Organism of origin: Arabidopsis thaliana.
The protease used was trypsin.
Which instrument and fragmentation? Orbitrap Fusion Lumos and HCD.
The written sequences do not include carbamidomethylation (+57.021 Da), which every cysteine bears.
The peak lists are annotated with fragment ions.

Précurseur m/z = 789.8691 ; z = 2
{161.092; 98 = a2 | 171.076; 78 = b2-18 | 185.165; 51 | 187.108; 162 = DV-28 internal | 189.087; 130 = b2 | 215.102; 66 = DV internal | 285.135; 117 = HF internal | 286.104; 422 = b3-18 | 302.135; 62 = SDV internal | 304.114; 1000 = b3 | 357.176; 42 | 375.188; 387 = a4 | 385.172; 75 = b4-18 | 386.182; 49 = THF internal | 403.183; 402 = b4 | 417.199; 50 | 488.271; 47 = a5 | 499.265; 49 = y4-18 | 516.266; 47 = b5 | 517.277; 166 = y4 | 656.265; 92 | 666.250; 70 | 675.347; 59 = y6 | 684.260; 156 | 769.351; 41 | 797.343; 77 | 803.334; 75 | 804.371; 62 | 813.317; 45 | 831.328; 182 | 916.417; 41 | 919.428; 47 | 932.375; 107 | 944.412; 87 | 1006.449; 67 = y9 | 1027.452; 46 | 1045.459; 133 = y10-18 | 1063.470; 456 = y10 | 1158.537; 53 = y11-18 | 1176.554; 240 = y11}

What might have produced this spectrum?
1. TSDVIGSDEGTHFTL: 99%

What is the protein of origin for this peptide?
PYK10-binding protein 1 (PBP1, O04314), residues 101 to 115; it is shared, with other genes numbering 3.